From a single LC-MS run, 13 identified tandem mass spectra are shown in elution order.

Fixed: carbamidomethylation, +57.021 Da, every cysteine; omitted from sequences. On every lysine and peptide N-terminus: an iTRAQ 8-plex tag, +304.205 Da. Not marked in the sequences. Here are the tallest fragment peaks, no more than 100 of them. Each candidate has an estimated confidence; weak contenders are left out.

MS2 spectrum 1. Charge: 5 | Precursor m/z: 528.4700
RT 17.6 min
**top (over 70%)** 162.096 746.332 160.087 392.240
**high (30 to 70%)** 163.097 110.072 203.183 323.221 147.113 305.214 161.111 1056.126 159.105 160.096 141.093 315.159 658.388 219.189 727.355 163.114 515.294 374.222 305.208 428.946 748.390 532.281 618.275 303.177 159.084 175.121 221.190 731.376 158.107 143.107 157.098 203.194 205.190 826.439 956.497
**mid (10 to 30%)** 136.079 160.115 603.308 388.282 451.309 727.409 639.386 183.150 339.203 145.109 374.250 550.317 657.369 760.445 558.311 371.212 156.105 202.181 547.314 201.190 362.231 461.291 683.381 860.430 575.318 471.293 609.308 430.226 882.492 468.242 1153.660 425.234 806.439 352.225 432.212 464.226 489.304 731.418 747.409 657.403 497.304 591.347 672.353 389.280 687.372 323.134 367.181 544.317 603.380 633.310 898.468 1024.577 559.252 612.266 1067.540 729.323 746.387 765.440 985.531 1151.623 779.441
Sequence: SPSGNMGGEEKPIGAGEEQR (90%)
Molecular formula: C95[13C]14H180N32[15N]2O39S
Matched intensity: 16%
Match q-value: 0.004
Protein match: threonine--tRNA ligase (TARS1, A0ABI7Z6J8)
Interpreted peaks: {"175.121": "y1", "303.177": "y2", "432.212": "y3", "618.275": "y5", "746.332": "y7", "956.497": "y9", "392.240": "b1", "489.304": "b2", "747.409": "b5", "729.323": "y7-NH3", "471.293": "b2-H2O", "558.311": "b3-H2O", "860.430": "b6-H2O", "305.214": "cleaved tag"}

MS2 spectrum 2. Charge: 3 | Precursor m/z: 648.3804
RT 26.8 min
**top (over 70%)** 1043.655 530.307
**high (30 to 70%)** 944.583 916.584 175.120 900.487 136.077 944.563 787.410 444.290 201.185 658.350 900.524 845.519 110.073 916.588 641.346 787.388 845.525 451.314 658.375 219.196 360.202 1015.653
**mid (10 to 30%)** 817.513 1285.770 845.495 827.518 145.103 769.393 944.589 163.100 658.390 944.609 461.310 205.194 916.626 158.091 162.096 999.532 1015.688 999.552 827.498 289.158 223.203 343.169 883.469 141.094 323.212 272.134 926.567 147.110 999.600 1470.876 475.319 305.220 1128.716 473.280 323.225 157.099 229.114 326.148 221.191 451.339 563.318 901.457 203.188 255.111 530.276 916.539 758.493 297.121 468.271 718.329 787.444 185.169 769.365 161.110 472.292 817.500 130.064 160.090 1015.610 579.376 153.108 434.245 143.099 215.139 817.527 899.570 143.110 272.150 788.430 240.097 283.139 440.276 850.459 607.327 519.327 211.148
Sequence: RPLSSVVLEQGLANR (99%)
Molecular formula: C77[13C]7H147N26[15N]O25
Matched intensity: 38%
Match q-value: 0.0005
Protein match: Mitochondrial chaperone BCS1 (BCS1L, A0ABI7YQZ1)
Interpreted peaks: {"175.120": "y1", "289.158": "y2", "360.202": "y3", "473.280": "y4", "530.307": "y5", "658.375": "y6", "787.410": "y7", "900.487": "y8", "999.552": "y9", "461.310": "b1", "758.493": "b4", "845.519": "b5", "944.583": "b6", "1043.655": "b7", "1285.770": "b9", "1470.876": "b11", "158.091": "y1-NH3", "272.134": "y2-NH3", "343.169": "y3-NH3", "641.346": "y6-NH3", "769.393": "y7-H2O", "883.469": "y8-NH3", "827.498": "b5-H2O", "926.567": "b6-H2O", "817.527": "a5", "916.588": "a6", "1015.653": "a7"}

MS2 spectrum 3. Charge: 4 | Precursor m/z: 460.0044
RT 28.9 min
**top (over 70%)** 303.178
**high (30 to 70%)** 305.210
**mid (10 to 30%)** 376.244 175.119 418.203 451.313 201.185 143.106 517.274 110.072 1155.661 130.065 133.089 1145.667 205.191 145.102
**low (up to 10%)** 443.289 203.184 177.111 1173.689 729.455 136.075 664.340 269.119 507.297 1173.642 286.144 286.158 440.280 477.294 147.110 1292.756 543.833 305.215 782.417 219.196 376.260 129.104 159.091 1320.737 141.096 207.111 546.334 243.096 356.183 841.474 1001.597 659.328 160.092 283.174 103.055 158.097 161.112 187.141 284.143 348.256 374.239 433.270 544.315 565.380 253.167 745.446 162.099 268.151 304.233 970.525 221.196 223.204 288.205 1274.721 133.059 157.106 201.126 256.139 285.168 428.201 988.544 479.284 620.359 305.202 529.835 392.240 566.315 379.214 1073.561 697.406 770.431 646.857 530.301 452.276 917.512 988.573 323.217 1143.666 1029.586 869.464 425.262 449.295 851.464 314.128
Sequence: ATIRPWGSFVDQR (99%)
Molecular formula: C76[13C]7H129N24[15N]O22
Matched intensity: 34%
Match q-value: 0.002
Protein match: PRA1 family protein (RABAC1, A0ABI7ZT15)
Interpreted peaks: {"175.119": "y1", "303.178": "y2", "418.203": "y3", "517.274": "y4", "664.340": "y5", "376.244": "b1", "477.294": "b2", "1173.689": "b8", "1320.737": "b9", "285.168": "y2-H2O", "729.455": "b4-NH3", "1155.661": "b8-H2O", "348.256": "a1", "449.295": "a2", "1145.667": "a8", "159.091": "immonium W", "305.215": "cleaved tag"}

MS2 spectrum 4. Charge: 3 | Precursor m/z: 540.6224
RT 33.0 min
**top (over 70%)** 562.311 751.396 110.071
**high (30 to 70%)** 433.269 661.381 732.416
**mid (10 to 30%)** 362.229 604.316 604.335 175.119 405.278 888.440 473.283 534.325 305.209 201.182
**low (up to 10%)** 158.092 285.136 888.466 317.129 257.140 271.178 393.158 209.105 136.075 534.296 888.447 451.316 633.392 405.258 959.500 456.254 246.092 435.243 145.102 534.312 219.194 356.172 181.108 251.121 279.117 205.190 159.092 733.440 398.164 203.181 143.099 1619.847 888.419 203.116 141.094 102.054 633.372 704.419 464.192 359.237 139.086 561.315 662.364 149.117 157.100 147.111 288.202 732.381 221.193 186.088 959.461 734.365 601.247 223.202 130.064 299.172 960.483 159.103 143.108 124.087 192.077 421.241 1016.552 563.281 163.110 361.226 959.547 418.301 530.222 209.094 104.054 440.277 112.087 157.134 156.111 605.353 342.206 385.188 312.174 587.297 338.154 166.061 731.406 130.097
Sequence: GAEVAHFMNALR (99%)
Molecular formula: C64[13C]7H114N21[15N]O19S
Matched intensity: 70%
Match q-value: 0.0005
Protein match: 5'-nucleotidase (NT5E, A0ABI7XXH5)
Interpreted peaks: {"175.119": "y1", "288.202": "y2", "359.237": "y3", "473.283": "y4", "604.316": "y5", "751.396": "y6", "888.447": "y7", "959.500": "y8", "362.229": "b1", "433.269": "b2", "562.311": "b3", "661.381": "b4", "732.416": "b5", "435.243": "b6++", "1016.552": "b7", "158.092": "y1-NH3", "271.178": "y2-NH3", "456.254": "y4-NH3", "587.297": "y5-NH3", "734.365": "y6-NH3", "405.278": "a2", "534.325": "a3", "704.419": "a5", "181.108": "int. AH-CO", "186.088": "int. NA", "209.105": "int. AH", "246.092": "int. MN", "251.121": "int. FM-CO", "257.140": "int. HF-CO", "279.117": "int. FM", "285.136": "int. HF", "299.172": "int. NAL", "317.129": "int. MNA", "356.172": "int. AHF", "393.158": "int. FMN", "464.192": "int. FMNA", "102.054": "immonium E", "104.054": "immonium M", "110.071": "immonium H", "112.087": "immonium R-NH3"}

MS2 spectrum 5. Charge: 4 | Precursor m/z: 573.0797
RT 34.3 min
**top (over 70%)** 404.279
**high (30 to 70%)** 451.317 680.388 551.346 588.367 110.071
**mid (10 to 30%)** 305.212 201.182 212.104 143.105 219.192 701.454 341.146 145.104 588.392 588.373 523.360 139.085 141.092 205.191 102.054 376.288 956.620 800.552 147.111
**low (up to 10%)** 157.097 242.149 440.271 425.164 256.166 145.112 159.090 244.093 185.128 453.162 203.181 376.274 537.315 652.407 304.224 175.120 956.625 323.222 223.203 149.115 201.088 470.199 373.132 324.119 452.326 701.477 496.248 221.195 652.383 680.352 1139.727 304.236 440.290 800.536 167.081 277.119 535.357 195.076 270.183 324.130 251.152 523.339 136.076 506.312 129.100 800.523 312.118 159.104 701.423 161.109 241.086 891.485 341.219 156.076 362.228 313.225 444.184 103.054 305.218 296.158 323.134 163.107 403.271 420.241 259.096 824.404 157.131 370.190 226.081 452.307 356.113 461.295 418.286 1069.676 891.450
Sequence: VFEPNEEALGVVLHK (99%)
Molecular formula: C91[13C]14H169N25[15N]2O29
Matched intensity: 46%
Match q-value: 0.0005
Protein match: Mitochondrial import inner membrane translocase subunit TIM44 (TIMM44, A0ABI8AM27)
Interpreted peaks: {"451.317": "y1", "588.373": "y2", "701.454": "y3", "800.536": "y4", "956.620": "y6", "535.357": "y7++", "537.315": "y12+++", "404.279": "b1", "551.346": "b2", "680.388": "b3", "891.485": "b5", "376.288": "a1", "523.360": "a2", "652.407": "a3", "242.149": "int. ALG", "256.166": "int. GVV", "270.183": "int. LGV", "323.134": "int. EPN-H2O", "341.146": "int. EPN", "341.219": "int. ALGV", "373.132": "int. NEE", "102.054": "immonium E", "110.071": "immonium H", "305.212": "cleaved tag"}

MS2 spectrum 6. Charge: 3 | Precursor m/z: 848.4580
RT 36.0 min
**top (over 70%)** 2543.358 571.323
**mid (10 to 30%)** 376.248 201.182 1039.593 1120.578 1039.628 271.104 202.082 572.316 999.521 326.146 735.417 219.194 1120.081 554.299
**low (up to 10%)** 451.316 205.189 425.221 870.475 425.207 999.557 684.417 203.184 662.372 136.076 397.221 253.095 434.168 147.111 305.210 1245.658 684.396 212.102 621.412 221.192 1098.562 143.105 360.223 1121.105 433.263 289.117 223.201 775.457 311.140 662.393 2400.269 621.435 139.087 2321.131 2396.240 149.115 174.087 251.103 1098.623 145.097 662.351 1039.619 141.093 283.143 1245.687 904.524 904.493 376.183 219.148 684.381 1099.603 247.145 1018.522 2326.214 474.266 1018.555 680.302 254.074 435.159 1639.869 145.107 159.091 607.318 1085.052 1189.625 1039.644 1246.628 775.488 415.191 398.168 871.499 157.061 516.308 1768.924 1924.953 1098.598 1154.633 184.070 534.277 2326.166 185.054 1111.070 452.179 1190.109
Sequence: AGTQIENIEEDFRDGLK (90%)
Molecular formula: C96[13C]14H179N29[15N]2O37
Matched intensity: 23%
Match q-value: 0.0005
Protein match: Actinin alpha 1 (ACTN1, A0ABI8ADT8)
Interpreted peaks: {"451.316": "y1", "621.435": "y3", "1039.619": "y6", "1154.633": "y7", "1639.869": "y11", "1768.924": "y12", "376.248": "b1", "433.263": "b2", "662.372": "b4", "775.457": "b5", "904.493": "b6", "1018.555": "b7", "516.308": "b3-H2O", "2543.358": "precursor", "305.210": "cleaved tag"}

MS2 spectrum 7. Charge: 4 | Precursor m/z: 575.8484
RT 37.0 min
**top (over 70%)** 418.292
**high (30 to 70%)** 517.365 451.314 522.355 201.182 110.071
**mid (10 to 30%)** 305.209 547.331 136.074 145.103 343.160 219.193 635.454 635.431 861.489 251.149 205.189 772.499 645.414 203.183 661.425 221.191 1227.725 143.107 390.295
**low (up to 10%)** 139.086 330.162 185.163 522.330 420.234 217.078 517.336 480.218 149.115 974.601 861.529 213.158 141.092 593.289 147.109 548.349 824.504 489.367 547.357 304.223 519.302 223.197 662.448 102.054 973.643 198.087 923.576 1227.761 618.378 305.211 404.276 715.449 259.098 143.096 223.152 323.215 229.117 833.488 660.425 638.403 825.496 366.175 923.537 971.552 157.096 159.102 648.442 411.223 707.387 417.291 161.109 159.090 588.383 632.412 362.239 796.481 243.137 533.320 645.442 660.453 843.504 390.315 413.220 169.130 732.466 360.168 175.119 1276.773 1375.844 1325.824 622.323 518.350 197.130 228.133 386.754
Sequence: LVQSELVLNDLHLAK (99%)
Molecular formula: C90[13C]14H178N26[15N]2O29
Matched intensity: 39%
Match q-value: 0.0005
Protein match: GRIP domain-containing protein (TRIP11, A0ABI7XTI3)
Interpreted peaks: {"451.314": "y1", "522.355": "y2", "635.431": "y3", "772.499": "y4", "386.754": "y4++", "1227.725": "y8", "418.292": "b1", "517.365": "b2", "645.414": "b3", "732.466": "b4", "861.489": "b5", "974.601": "b6", "833.488": "b12++", "843.504": "b5-H2O", "390.295": "a1", "489.367": "a2", "343.160": "int. LND", "366.175": "int. DLH", "480.218": "int. NDLH", "102.054": "immonium E", "110.071": "immonium H", "305.211": "cleaved tag"}

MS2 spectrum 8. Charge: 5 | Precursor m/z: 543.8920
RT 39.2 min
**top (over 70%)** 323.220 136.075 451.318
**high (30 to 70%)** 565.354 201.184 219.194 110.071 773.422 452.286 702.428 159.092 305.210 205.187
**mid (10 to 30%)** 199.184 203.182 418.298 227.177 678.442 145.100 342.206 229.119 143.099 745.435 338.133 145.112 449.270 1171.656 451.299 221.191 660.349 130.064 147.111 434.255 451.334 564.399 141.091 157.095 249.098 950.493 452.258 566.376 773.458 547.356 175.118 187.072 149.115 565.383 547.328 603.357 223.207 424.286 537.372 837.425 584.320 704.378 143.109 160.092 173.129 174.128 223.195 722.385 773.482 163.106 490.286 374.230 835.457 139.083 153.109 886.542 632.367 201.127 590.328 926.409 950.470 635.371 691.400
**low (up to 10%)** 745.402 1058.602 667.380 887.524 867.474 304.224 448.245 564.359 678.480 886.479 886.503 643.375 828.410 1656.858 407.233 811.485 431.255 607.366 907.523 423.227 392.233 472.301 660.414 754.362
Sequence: SGWSIDPFGHSPTMAYLLK (90%)
Molecular formula: C112[13C]14H191N29[15N]2O33S
Matched intensity: 18%
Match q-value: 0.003
Protein match: Alpha-mannosidase (MAN2A1, A0ABI7Y408)
Interpreted peaks: {"451.318": "y1", "564.399": "y2", "449.270": "b2", "722.385": "b4", "835.457": "b5", "950.493": "b6", "837.425": "b13++", "431.255": "b2-H2O", "704.378": "b4-H2O", "828.410": "b13-H2O++", "110.071": "immonium H", "136.075": "immonium Y", "159.092": "immonium W"}

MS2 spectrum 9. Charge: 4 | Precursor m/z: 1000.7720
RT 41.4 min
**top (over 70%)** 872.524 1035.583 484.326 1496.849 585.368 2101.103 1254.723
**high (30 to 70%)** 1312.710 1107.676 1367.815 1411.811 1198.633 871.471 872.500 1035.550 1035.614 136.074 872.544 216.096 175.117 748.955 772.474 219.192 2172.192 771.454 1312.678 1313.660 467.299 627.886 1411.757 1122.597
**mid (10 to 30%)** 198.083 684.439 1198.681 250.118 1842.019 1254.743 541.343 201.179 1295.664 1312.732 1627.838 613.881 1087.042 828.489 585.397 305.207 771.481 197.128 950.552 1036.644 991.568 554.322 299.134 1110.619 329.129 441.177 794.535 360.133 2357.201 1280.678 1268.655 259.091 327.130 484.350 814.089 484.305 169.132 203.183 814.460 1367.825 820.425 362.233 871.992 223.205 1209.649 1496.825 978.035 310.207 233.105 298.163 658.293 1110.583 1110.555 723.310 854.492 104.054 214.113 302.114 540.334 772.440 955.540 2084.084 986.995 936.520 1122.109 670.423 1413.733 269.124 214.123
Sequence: GKNQAFIEMNTEEAANTMVNYYTSVTPVLR (99%)
Molecular formula: C161[13C]14H279N45[15N]2O55S2
Matched intensity: 40%
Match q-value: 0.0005
Protein match: Polypyrimidine tract-binding protein 1 (PTBP1, A0ABI8A651)
Interpreted peaks: {"175.117": "y1", "484.326": "y4", "585.368": "y5", "684.439": "y6", "771.481": "y7", "872.524": "y8", "1035.583": "y9", "1198.633": "y10", "1312.678": "y11", "1411.757": "y12", "362.233": "b1", "794.535": "b2", "1036.644": "b4", "1107.676": "b5", "1254.743": "b6", "627.886": "b6++", "1367.825": "b7", "1496.849": "b8", "814.460": "b9++", "871.471": "b10++", "2101.103": "b13", "2357.201": "b16", "467.299": "y4-NH3", "1295.664": "y11-NH3", "2084.084": "b13-NH3", "441.177": "int. NYY", "104.054": "immonium M", "136.074": "immonium Y"}

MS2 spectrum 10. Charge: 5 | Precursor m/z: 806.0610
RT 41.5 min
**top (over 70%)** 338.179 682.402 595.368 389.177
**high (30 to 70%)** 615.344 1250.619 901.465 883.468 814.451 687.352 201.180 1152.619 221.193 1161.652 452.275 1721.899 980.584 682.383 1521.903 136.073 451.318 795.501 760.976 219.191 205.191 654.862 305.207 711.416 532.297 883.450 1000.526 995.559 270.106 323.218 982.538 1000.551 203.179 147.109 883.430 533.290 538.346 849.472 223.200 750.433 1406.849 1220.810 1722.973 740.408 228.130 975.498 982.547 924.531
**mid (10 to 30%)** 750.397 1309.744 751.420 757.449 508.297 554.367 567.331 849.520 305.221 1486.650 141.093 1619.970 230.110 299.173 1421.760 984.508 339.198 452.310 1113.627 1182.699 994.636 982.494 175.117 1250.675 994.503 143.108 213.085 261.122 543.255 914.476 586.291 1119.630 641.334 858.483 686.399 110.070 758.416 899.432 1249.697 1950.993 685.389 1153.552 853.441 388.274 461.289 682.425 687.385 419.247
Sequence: FYAAGSVLSLTLKPYQVAQVQGTAELSGSK (90%)
Molecular formula: C162[13C]21H297N44[15N]3O53
Matched intensity: 25%
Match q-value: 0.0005
Protein match: VWFD domain-containing protein (FCGBP, A0ABI8AHQ9)
Interpreted peaks: {"451.318": "y1", "538.346": "y2", "595.368": "y3", "682.402": "y4", "795.501": "y5", "924.531": "y6", "995.559": "y7", "452.275": "b1", "615.344": "b2", "814.451": "b5", "901.465": "b6", "1000.551": "b7", "1113.627": "b8", "980.584": "b13++", "682.383": "y11-NH3++", "883.468": "b6-H2O", "982.538": "b7-H2O", "299.173": "int. QVA", "136.073": "immonium Y"}

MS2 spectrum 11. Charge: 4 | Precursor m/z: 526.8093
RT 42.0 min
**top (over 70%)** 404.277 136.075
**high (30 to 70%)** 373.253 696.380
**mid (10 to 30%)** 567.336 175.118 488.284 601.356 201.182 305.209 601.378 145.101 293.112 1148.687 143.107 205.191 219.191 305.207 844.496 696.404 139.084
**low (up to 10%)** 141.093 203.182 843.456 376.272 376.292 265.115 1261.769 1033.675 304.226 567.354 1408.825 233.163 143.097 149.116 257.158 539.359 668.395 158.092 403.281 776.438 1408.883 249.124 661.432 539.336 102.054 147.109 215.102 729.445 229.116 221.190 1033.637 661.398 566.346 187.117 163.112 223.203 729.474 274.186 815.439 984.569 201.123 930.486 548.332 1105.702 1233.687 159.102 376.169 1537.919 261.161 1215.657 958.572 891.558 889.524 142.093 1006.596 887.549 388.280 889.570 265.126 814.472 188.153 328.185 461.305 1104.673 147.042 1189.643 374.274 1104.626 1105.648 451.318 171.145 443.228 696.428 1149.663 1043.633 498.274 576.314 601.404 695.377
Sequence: VYEFLDKLDVVR (99%)
Molecular formula: C84[13C]14H158N22[15N]2O26
Matched intensity: 59%
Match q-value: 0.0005
Protein match: PCI domain-containing protein (PSMD3, A0ABI7ZCA6)
Interpreted peaks: {"175.118": "y1", "274.186": "y2", "373.253": "y3", "488.284": "y4", "601.356": "y5", "1033.675": "y6", "1148.687": "y7", "1261.769": "y8", "1408.825": "y9", "1537.919": "y10", "404.277": "b1", "567.336": "b2", "696.380": "b3", "843.456": "b4", "158.092": "y1-NH3", "257.158": "y2-NH3", "566.346": "y7-NH3++", "696.404": "y9-NH3++", "376.292": "a1", "539.359": "a2", "668.395": "a3", "201.123": "int. LD-CO", "215.102": "int. DV", "229.116": "int. LD", "265.115": "int. YE-CO", "293.112": "int. YE", "328.185": "int. LDV", "548.332": "int. DK", "776.438": "int. DKLD", "102.054": "immonium E", "136.075": "immonium Y", "305.209": "cleaved tag"}

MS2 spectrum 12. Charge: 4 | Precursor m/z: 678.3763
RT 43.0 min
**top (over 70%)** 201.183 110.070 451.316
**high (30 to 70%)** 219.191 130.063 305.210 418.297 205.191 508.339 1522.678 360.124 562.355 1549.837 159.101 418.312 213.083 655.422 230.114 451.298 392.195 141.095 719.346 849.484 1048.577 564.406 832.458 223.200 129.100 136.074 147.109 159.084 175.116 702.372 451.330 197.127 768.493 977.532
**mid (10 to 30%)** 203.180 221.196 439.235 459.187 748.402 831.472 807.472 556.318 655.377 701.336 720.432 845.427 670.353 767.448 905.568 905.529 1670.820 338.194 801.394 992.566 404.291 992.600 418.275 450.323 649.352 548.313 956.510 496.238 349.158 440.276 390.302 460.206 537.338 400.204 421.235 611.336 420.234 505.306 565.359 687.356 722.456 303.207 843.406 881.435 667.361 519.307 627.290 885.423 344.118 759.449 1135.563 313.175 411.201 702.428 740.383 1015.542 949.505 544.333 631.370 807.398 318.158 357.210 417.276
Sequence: ISGWTQALPDM[Oxidation]VVSHLFGK (99%)
Molecular formula: C110[13C]14H196N30[15N]2O33S
Matched intensity: 22%
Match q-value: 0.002
Protein match: N-myc downstream-regulated gene 1 protein (NDRG1, A0ABI7WCY6)
Interpreted peaks: {"451.316": "y1", "508.339": "y2", "768.493": "y4", "905.568": "y5", "992.566": "y6", "1549.837": "y11", "418.297": "b1", "562.355": "b3", "849.484": "b5", "977.532": "b6", "1048.577": "b7", "544.333": "b3-H2O", "831.472": "b5-H2O", "390.302": "a1", "360.124": "int. PDM[Oxidation]", "110.070": "immonium H"}

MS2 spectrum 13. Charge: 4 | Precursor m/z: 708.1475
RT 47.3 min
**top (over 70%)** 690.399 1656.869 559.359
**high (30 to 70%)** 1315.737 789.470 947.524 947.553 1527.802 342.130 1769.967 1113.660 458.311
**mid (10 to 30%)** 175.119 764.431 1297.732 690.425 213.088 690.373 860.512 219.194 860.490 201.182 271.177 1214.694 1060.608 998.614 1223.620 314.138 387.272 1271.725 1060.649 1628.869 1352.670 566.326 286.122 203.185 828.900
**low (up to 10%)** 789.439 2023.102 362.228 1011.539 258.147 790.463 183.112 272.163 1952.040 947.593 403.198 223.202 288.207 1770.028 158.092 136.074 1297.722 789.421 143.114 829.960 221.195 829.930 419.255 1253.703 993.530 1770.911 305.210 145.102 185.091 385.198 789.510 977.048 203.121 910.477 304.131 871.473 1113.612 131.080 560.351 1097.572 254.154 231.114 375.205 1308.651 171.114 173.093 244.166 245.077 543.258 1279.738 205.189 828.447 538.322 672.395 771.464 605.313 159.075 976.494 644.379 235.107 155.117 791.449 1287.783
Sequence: GGFKDTTPDELLSAVMTAVLR (99%)
Molecular formula: C111[13C]14H209N31[15N]2O38S
Matched intensity: 65%
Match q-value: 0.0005
Protein match: acetyl-CoA C-acetyltransferase (ACAA1, A0ABI7WP29)
Interpreted peaks: {"175.119": "y1", "288.207": "y2", "387.272": "y3", "458.311": "y4", "559.359": "y5", "690.399": "y6", "789.470": "y7", "860.512": "y8", "947.524": "y9", "1060.608": "y10", "362.228": "b1", "419.255": "b2", "566.326": "b3", "998.614": "b4", "1113.660": "b5", "1214.694": "b6", "1315.737": "b7", "1527.802": "b9", "764.431": "b9++", "1656.869": "b10", "1769.967": "b11", "158.092": "y1-NH3", "271.177": "y2-NH3", "672.395": "y6-H2O", "771.464": "y7-H2O", "1297.732": "b7-H2O", "1952.040": "b13-H2O", "2023.102": "b14-H2O", "538.322": "a3", "1628.869": "a10", "131.080": "int. SA-CO", "159.075": "int. SA", "171.114": "int. AV", "173.093": "int. TA", "185.091": "int. PD-CO", "213.088": "int. PD", "245.077": "int. DE", "258.147": "int. SAV", "272.163": "int. LSA", "286.122": "int. MTA-H2O", "304.131": "int. MTA", "342.130": "int. PDE"}

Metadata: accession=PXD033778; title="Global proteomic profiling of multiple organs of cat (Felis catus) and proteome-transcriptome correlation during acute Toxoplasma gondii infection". The sample was obtained from Felis catus. Sample conditions: time: 7 days post-infection. Proteins were cut into peptides with trypsin. The experiment used TripleTOF 5600 as its mass spectrometer.